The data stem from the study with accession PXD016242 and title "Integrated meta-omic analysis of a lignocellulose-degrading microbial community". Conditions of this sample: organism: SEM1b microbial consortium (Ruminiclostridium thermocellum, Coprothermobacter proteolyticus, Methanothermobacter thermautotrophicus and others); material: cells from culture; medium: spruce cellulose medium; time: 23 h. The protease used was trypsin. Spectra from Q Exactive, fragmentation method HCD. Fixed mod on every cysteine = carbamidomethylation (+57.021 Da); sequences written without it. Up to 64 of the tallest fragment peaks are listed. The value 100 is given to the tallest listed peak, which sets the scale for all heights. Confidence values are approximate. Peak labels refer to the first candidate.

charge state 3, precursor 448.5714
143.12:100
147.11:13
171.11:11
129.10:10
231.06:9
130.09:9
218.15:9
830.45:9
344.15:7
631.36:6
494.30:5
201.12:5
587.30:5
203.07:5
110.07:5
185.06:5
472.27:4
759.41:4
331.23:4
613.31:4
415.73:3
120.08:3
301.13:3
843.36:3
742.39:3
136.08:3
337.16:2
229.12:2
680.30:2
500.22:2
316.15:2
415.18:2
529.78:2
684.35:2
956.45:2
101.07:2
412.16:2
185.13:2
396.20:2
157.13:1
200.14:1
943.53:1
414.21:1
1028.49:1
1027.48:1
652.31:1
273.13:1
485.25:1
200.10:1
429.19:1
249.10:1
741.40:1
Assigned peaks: {"147.11": "y1 +K", "218.15": "y2 +A", "331.23": "y3 +L", "494.30": "y4 +Y", "631.36": "y5 +H", "759.41": "y6 +Q", "830.45": "y7 +A", "415.73": "y7++", "943.53": "y8 +L", "472.27": "y8++", "529.78": "y9++ +D", "587.30": "y10++ +D", "171.11": "b2 +GI", "129.10": "y1-H2O", "130.09": "y1-NH3", "200.14": "y2-H2O", "201.12": "y2-NH3", "742.39": "y6-NH3", "143.12": "a2", "157.13": "LA-CO internal", "185.13": "LA internal", "200.10": "AQ internal", "203.07": "DD-CO internal", "229.12": "ID internal", "231.06": "DD internal", "273.13": "HY-CO internal", "301.13": "HY internal", "337.16": "AQH internal", "344.15": "IDD internal", "414.21": "HYL internal", "415.18": "DDLA internal", "429.19": "QHY internal", "485.25": "HYLA internal", "500.22": "AQHY internal", "101.07": "immonium Q", "110.07": "immonium H", "136.08": "immonium Y"}
Ranking:
* GIDDLAQHYLAK, 0.99
Modifications: none | Elemental formula: C60H94N16O19 | Calculated monoisotopic mass: 1342.6881 Da | Error: +3.2 ppm | Matched intensity: 89% | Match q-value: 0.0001 | From protein: Thermosome subunit beta (thsB, O26885) | Protein's organism: Methanothermobacter thermautotrophicus | Observed mass: 1342.692 Da | Order taken from the database: G1-I2